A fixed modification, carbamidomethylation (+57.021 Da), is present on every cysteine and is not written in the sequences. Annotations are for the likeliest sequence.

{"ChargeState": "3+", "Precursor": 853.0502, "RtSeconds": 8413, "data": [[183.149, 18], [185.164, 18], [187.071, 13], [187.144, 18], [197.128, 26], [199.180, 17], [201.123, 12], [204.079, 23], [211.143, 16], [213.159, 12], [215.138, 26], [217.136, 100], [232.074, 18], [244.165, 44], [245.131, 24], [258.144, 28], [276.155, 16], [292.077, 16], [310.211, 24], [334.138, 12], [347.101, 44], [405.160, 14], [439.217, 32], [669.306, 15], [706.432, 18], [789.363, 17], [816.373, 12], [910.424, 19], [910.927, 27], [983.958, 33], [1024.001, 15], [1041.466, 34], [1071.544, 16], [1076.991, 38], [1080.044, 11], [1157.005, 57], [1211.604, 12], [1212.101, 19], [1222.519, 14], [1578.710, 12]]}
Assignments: 276.155 (y2+) | 439.217 (y3+) | 669.306 (y5+) | 816.373 (y6+) | 1071.544 (y8+) | 789.363 (y12++) | 910.424 (y14++) | 983.958 (y15++) | 1041.466 (y16++) | 1076.991 (y17++) | 1157.005 (y18++) | 1222.519 (y19++) | 245.131 (b2+) | 405.160 (b3+) | 258.144 (y2-H2O+) | 217.136 (a2+) | 187.071 (int(AD)) | 204.079 (int(CA-CO)) | 232.074 (int(CA)) | 292.077 (int(MC)) | 334.138 (int(ADF)) | 347.101 (int(CAD)) | 910.927 (y14++ 13C)
Proposed sequence: IMCADFLENNYDRVFTEYEK [0.99]
Mods: only the fixed ones
Elemental formula: C113H165N27O37S2
Calculated mass: 2556.1301 Da
Share of listed intensity explained: 66%
Backbone bonds with an ion: 12 of 19
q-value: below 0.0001

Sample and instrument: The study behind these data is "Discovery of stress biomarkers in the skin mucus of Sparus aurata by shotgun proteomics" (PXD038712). Sampled organism(s): Sparus aurata. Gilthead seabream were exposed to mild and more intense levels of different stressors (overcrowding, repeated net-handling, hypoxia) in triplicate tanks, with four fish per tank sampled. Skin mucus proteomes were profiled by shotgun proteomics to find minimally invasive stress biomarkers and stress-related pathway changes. The sample: material: skin mucus; treatment: hypoxia. Digestion of the proteins employed trypsin. Source instrument: Q Exactive.